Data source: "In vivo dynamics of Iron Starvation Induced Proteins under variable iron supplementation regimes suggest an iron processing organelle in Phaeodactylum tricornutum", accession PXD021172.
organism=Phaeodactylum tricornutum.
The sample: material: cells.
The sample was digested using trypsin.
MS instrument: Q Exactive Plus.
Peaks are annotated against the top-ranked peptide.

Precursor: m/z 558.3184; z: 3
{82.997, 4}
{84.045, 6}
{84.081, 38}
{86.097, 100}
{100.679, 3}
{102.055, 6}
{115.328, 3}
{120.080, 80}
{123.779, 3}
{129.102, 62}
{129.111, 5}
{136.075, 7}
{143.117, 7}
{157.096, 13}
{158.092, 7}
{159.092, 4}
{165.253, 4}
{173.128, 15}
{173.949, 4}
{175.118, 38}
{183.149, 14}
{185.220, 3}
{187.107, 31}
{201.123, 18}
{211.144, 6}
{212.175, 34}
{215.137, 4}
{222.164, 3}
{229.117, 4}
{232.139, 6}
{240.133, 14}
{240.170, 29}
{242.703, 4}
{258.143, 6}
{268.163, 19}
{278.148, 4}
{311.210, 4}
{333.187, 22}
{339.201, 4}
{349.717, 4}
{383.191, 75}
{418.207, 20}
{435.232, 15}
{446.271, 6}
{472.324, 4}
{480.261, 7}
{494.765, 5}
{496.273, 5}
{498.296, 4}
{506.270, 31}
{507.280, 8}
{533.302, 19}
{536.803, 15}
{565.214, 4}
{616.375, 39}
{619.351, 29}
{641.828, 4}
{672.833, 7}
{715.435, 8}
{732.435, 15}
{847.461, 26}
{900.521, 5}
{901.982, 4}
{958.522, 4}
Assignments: 175.118 is y1 +R, 472.324 is y4 +LIA, 616.375 is y6 +GS, 715.435 is y7 +V, 900.521 is y9 +NA, 157.096 is b2 +GV, 258.143 is b3 +T, 158.092 is y1-17, 349.717 is y7-17^2, 240.133 is b3-18, 339.201 is b4-18, 129.102 is a2, 86.097 is imm. L/I
Peptide call: GVTVMSVVNAVGSLIAR (90%)
Modified residues: none | Mass error: -0.5 ppm | Explained intensity: 30% | Backbone bonds with an ion: 7 of 16 | From protein: Glutamine--fructose-6-phosphate aminotransferase [isomerizing] (GFA1, B7G6T5) | Neutral mass: 1671.933 Da | Order not fixed by the main ion series: G1-V2, V4-V8, N9-A10, G12-S13, L14-A16